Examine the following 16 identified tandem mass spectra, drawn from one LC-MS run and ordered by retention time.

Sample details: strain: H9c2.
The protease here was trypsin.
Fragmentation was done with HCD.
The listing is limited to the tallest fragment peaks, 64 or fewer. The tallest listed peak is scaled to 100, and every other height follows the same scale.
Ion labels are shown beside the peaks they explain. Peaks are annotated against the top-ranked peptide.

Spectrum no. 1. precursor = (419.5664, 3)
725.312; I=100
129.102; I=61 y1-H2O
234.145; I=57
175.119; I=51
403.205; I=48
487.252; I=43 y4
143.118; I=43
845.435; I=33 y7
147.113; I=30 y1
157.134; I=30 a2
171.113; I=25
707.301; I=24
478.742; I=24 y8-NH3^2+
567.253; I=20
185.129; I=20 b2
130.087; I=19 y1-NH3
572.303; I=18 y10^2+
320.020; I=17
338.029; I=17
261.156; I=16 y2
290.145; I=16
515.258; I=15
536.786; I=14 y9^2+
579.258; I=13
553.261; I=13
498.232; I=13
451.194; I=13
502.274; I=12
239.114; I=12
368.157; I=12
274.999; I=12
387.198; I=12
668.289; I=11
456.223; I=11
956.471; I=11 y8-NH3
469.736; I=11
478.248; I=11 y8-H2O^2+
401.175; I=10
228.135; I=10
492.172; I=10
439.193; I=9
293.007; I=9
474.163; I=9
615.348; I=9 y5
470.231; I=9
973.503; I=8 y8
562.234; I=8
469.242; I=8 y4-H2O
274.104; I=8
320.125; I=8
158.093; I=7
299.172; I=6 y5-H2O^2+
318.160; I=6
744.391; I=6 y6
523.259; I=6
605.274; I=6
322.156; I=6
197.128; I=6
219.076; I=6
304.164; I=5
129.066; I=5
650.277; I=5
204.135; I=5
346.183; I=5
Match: IAVQTEKPENK
Assignment confidence: high, 99%
Other candidates: none
Mods: none; Calculated mass: 1255.6772 Da
Likely interfering peptide: THEAQIQEM[Oxidation]R, charge 3, m/z 420.20; its peaks: y1 175.119, b2 239.114, y2 322.156, b3 368.157, b4 439.193, y3 451.194, b5 567.253, y4 579.258

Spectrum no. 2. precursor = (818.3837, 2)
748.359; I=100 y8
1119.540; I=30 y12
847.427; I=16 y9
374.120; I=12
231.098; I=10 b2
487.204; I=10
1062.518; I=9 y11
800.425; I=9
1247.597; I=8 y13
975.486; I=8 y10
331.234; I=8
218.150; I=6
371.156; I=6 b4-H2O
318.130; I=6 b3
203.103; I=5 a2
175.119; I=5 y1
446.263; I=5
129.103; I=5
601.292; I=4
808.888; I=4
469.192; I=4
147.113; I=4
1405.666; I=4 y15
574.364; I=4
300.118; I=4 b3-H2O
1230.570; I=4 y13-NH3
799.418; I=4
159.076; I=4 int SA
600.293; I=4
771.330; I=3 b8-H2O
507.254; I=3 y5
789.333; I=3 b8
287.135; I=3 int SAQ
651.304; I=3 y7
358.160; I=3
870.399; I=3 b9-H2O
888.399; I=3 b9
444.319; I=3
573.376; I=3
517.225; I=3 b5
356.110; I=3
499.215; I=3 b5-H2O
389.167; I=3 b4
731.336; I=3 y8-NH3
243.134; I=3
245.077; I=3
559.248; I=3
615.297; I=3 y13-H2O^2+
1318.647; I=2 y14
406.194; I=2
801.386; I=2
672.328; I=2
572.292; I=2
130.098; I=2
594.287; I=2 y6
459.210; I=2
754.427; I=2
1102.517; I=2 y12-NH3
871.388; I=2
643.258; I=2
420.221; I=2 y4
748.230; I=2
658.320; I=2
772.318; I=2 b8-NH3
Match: TESAQGSQVPGSSGSTR
Assignment confidence: high, 99%
Other candidates: none
Mods: none; Calculated mass: 1634.7496 Da

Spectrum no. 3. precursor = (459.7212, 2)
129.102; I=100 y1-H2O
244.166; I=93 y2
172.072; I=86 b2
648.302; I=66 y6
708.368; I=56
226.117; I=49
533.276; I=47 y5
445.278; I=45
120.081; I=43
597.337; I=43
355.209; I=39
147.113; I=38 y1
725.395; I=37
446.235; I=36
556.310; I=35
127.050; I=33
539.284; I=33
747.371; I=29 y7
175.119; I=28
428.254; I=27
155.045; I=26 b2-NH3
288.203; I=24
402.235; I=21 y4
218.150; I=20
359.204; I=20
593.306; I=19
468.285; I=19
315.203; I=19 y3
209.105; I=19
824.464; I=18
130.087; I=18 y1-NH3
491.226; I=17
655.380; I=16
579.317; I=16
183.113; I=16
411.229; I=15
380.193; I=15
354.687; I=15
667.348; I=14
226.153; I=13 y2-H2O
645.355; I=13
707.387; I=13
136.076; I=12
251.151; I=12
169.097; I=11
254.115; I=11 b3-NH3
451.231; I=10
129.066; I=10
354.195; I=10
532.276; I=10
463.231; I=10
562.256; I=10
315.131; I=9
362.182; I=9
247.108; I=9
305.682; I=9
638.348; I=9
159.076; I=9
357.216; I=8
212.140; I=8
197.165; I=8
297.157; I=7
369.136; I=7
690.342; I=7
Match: GNVDMSAPK
Assignment confidence: high, 99%
Other candidates: none
Mods: none; Calculated mass: 917.4277 Da
Likely interfering peptide: KLDAQVQELHAK, charge 3, m/z 460.59; its peaks: y2 218.150, y3 355.209, b3 357.216, b4 428.254, b5 556.310, y5 597.337, b6 655.380, y6 725.395, y7 824.464

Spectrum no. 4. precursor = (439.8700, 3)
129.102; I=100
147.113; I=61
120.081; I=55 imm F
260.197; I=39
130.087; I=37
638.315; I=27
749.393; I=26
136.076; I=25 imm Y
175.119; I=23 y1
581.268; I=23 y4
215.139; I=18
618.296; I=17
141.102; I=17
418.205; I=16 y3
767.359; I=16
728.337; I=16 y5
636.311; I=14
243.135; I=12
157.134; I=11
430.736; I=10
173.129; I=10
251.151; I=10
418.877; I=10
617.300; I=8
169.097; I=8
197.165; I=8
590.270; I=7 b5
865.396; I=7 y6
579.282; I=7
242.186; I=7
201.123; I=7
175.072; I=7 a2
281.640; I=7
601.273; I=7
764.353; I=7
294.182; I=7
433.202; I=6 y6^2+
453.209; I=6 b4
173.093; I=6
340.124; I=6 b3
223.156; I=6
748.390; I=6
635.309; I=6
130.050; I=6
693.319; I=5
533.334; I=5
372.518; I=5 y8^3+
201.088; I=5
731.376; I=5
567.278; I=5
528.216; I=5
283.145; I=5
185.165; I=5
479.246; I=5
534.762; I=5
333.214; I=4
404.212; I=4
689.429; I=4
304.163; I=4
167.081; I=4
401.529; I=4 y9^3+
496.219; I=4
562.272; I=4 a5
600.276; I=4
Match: DSHLHFYQDR
Assignment confidence: high, 99%
Other candidates: none
Mods: none; Calculated mass: 1316.5898 Da

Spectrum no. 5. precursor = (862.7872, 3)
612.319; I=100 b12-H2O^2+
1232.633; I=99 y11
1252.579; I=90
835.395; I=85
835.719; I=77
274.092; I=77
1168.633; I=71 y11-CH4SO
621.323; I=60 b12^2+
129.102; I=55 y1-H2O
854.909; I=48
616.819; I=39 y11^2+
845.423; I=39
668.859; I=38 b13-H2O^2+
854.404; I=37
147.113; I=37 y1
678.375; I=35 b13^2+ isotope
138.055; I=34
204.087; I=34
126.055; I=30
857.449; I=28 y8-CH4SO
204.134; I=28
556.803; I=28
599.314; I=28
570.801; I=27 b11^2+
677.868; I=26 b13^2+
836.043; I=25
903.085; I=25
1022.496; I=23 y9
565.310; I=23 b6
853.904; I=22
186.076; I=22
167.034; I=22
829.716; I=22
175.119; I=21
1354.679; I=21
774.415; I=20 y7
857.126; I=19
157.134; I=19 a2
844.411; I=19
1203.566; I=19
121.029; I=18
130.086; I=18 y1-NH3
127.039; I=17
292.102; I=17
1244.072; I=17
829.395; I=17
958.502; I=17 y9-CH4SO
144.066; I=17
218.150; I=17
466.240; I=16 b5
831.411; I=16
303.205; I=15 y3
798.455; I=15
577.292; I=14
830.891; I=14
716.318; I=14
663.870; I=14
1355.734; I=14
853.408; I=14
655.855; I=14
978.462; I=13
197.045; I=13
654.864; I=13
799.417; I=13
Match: ALGSHVIHSTHTLPLTM[Oxidation]TNQQGVK
Assignment confidence: fairly high, 90%
Other candidates: none
Mods: oxidation on M17; Calculated mass: 2585.3384 Da

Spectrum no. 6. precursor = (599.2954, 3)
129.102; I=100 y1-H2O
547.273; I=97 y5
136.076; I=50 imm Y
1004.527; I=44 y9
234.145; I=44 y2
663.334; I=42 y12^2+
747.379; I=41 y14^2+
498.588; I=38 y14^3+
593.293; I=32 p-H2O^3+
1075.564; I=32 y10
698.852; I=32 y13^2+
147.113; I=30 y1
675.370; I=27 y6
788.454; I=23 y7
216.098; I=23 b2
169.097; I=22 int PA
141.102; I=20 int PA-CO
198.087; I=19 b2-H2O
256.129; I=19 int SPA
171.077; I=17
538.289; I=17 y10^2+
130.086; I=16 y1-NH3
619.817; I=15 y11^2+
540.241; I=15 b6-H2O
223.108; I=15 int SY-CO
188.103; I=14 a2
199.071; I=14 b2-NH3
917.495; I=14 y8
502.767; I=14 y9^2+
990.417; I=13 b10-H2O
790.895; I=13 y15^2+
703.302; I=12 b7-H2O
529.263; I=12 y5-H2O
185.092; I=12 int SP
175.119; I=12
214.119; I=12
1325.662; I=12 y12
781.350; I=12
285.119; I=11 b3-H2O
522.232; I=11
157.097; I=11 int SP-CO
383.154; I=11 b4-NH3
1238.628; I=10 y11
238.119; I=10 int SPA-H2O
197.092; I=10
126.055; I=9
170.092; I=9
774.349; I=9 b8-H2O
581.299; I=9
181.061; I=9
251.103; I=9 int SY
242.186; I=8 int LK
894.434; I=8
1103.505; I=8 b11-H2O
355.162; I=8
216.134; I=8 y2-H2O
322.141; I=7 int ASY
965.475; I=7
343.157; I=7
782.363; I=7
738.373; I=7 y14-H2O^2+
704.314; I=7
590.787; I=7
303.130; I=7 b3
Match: QSSPASYASELKPSESK
Assignment confidence: high, 99%
Other candidates: none
Mods: none; Calculated mass: 1794.8636 Da

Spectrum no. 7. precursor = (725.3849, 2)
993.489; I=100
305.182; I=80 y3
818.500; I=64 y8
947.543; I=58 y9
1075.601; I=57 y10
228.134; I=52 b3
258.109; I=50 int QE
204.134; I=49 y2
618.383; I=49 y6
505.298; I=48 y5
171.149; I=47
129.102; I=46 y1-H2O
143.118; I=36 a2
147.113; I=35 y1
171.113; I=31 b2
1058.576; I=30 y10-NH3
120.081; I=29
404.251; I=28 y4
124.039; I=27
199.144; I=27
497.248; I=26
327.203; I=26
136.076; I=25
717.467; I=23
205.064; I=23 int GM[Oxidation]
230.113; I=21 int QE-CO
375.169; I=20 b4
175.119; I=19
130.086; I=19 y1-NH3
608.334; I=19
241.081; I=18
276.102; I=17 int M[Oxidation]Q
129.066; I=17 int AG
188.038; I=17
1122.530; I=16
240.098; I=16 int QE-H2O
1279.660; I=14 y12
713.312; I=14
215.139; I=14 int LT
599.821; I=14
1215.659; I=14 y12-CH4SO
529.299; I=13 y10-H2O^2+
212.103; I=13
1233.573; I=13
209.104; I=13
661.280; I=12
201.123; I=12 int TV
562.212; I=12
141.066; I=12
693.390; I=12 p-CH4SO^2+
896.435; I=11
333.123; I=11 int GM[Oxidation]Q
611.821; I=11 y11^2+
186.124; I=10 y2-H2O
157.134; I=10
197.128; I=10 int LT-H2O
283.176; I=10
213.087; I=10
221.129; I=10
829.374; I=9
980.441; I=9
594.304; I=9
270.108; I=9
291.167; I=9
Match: VAGM[Oxidation]QETVLTVTGK
Assignment confidence: high, 99%
Other candidates: none
Mods: oxidation on M4; Calculated mass: 1448.7545 Da

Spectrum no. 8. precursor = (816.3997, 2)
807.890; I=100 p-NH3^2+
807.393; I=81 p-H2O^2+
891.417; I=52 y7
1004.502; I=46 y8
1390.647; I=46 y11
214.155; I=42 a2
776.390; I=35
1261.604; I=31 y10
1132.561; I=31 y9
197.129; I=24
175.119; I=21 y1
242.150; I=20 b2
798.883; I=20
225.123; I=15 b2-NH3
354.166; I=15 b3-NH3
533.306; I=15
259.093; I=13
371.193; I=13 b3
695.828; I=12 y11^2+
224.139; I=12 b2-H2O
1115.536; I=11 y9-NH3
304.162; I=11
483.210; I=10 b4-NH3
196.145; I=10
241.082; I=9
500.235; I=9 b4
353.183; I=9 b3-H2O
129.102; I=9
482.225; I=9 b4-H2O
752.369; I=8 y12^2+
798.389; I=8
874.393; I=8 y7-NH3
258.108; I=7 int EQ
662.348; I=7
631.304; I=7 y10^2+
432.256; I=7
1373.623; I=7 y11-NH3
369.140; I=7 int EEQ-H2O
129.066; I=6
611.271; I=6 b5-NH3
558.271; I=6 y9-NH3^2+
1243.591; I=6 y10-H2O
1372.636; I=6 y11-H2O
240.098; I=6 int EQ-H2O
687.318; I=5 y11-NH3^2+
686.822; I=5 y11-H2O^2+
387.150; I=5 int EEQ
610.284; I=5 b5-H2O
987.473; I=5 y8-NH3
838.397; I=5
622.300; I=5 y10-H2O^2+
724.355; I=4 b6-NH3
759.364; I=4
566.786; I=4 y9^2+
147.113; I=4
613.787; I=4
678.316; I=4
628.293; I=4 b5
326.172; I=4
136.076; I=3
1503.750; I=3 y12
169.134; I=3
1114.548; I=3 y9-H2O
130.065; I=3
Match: QLEEQLHTFTETR
Assignment confidence: fairly high, 90%
Other candidates: none
Mods: none; Calculated mass: 1630.7951 Da

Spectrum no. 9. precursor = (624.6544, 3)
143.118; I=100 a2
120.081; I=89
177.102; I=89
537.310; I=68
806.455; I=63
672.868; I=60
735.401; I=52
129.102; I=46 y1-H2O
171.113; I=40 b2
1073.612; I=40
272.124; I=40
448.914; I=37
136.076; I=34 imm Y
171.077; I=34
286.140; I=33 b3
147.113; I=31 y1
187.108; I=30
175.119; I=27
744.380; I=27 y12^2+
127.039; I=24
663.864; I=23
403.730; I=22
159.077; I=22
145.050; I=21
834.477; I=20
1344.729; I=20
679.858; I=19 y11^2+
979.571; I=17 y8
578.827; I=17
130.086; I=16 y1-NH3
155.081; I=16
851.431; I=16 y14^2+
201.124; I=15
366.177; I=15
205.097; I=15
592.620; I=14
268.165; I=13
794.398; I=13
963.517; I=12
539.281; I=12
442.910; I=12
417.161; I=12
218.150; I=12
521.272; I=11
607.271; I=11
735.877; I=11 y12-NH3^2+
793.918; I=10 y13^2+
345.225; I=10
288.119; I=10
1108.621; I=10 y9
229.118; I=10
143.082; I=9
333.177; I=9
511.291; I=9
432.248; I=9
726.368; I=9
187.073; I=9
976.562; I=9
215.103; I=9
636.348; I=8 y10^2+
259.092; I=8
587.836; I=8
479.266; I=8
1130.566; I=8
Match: GLDVESYESLERPLHK
Assignment confidence: high, 99%
Other candidates: none
Mods: none; Calculated mass: 1870.9425 Da

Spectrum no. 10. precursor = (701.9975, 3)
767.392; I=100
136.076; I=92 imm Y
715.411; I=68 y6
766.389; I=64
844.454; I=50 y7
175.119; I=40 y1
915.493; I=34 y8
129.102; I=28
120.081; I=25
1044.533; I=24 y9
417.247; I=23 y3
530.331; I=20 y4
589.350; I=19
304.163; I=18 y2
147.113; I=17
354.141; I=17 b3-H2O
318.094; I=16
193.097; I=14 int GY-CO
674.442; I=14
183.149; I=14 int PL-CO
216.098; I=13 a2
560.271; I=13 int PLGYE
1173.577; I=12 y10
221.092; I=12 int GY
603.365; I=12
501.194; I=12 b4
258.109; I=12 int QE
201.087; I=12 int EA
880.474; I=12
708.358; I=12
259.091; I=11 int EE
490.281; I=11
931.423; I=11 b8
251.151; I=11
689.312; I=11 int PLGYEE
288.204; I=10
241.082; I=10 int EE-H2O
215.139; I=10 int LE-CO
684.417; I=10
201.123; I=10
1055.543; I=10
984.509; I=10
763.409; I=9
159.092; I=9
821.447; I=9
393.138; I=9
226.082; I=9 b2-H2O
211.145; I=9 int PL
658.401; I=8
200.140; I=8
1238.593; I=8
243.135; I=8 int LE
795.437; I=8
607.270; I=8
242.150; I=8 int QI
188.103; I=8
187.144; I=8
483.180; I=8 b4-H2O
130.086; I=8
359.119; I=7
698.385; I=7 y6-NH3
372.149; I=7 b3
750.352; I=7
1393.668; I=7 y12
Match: ENQEPLGYEEAEGQILER
Assignment confidence: high, 99%
Other candidates: none
Mods: none; Calculated mass: 2102.9756 Da

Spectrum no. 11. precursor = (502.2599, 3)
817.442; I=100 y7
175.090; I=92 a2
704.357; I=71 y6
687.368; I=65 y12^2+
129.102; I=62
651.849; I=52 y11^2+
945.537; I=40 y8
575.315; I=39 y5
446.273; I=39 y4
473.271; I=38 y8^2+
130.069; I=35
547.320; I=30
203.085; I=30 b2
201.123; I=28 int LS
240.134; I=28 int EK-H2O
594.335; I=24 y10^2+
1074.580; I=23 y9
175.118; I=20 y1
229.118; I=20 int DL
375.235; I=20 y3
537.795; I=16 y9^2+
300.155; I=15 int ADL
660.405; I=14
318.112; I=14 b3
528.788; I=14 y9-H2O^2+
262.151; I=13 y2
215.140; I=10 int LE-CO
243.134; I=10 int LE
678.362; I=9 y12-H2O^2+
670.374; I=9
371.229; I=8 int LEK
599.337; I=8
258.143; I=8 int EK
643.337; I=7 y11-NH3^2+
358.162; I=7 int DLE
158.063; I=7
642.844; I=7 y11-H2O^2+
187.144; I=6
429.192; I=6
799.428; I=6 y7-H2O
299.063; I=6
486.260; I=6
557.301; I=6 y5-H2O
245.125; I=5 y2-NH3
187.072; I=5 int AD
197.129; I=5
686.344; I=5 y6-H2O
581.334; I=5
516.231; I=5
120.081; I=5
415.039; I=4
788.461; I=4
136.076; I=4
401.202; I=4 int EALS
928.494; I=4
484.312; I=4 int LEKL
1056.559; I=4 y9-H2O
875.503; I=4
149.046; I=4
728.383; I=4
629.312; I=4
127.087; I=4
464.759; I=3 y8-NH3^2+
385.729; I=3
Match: MADLEKLEEALSR
Assignment confidence: high, 99%
Other candidates: none
Mods: none; Calculated mass: 1503.7603 Da

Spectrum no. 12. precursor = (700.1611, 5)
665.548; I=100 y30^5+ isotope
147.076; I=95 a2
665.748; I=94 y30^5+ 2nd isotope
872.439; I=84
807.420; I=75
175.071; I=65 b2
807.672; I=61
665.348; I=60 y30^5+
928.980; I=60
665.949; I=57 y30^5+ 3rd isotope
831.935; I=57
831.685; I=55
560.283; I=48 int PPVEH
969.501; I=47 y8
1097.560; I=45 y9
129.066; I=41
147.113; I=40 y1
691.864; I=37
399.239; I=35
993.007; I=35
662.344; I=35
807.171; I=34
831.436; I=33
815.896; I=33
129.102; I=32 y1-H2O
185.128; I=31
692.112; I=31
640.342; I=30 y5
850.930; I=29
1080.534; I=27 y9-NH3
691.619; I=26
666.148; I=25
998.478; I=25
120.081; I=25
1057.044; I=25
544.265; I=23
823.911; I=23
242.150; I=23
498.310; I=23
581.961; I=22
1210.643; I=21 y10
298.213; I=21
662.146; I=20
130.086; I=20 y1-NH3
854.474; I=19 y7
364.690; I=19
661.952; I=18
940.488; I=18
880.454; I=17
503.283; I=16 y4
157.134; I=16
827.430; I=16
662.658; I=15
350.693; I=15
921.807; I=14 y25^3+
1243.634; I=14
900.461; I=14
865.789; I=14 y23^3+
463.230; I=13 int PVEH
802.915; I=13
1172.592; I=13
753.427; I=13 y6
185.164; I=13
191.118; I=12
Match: SSPPVEHPAGTSTADRDVIIQQLQDTLHDLQK
Assignment confidence: fairly high, 90%
Other candidates: none
Mods: none; Calculated mass: 3495.7594 Da

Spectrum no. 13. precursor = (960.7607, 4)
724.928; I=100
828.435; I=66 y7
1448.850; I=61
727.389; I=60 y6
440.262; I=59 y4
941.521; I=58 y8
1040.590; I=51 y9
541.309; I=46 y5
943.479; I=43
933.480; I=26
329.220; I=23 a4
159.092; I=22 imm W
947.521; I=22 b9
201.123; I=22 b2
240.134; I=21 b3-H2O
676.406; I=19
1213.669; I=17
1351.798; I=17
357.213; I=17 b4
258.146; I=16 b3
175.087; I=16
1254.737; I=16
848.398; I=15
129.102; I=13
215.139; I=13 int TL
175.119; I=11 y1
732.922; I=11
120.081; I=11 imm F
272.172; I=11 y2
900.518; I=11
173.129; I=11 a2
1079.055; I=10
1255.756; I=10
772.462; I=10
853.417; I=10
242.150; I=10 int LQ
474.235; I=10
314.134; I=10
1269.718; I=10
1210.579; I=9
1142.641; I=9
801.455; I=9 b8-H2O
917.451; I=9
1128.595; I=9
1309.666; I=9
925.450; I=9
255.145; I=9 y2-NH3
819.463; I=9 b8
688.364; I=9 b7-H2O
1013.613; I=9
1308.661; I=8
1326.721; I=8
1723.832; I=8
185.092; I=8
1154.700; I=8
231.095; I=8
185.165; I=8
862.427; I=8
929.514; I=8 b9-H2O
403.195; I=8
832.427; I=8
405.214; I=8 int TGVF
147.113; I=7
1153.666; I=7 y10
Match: VTGVFTTLQPLGSIPHYNTEVTETTIVITWTPAPR
Assignment confidence: fairly high, 90%
Other candidates: none
Mods: none; Calculated mass: 3839.0145 Da

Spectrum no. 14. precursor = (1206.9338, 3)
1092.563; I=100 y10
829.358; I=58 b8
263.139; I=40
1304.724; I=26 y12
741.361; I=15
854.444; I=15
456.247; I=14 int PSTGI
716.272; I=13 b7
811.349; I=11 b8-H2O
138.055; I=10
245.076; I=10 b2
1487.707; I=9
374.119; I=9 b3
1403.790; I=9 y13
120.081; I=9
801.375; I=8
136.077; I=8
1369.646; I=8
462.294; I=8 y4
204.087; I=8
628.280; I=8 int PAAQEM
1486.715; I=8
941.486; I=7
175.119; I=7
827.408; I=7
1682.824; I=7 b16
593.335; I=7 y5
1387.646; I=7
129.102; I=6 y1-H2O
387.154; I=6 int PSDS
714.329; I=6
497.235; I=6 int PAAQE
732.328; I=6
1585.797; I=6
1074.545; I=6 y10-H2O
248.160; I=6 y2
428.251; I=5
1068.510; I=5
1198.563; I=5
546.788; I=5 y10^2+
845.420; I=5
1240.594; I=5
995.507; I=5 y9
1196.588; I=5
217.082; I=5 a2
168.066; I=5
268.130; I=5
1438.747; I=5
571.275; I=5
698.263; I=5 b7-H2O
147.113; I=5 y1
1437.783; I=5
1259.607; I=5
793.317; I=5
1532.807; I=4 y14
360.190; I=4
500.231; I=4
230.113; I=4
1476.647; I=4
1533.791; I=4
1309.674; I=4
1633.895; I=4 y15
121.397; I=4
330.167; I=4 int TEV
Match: DEEPSTGIPAAQEMLLSSETEVVLPSDSIMTLTK
Assignment confidence: fairly high, 90%
Other candidates: none
Mods: none; Calculated mass: 3617.7580 Da

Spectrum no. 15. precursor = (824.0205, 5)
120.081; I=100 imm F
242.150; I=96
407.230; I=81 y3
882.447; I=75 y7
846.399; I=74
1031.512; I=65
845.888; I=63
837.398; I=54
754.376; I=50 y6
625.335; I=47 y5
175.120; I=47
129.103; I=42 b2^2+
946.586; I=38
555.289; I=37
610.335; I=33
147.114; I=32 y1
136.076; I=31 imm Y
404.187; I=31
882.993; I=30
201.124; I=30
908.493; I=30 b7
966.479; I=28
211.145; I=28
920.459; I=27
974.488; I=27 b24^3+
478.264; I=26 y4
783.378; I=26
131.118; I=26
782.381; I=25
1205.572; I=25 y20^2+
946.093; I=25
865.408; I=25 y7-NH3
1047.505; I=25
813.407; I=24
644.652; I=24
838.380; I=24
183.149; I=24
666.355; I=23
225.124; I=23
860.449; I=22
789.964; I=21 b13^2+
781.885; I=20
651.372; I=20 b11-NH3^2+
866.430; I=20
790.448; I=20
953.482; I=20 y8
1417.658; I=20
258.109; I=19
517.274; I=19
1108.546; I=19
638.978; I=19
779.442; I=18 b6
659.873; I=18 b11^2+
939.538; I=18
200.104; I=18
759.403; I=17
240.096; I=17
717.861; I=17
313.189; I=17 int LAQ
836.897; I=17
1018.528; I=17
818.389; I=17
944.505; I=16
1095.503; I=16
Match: KKFEFVEPLLSFLQGLFTFYHEGYELAQEFAPYK
Assignment confidence: fairly high, 90%
Other candidates: none
Mods: none; Calculated mass: 4115.0761 Da

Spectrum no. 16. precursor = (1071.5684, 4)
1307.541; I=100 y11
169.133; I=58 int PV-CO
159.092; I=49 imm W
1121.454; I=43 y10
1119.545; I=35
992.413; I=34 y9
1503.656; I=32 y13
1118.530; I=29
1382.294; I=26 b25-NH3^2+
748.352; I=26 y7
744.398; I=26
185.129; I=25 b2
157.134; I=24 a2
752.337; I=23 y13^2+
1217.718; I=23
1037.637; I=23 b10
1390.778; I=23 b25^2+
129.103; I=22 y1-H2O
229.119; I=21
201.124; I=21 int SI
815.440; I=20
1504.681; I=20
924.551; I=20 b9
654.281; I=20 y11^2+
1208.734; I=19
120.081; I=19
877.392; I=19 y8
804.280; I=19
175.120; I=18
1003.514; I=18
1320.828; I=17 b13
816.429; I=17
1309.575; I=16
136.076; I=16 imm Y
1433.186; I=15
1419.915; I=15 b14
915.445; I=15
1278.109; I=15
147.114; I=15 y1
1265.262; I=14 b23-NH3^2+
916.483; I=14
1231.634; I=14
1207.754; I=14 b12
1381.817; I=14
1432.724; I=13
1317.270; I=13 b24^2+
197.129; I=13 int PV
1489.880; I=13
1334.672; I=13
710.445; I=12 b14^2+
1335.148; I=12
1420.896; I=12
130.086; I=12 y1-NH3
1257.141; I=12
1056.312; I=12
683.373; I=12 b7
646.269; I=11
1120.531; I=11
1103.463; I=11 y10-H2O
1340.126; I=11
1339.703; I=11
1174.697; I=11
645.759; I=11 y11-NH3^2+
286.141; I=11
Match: AIVDGNLKLILGLVWTLILHYSISM[Oxidation]PVWEDEGDDDAKK
Assignment confidence: fairly high, 90%
Other candidates: none
Mods: oxidation on M25; Calculated mass: 4282.2235 Da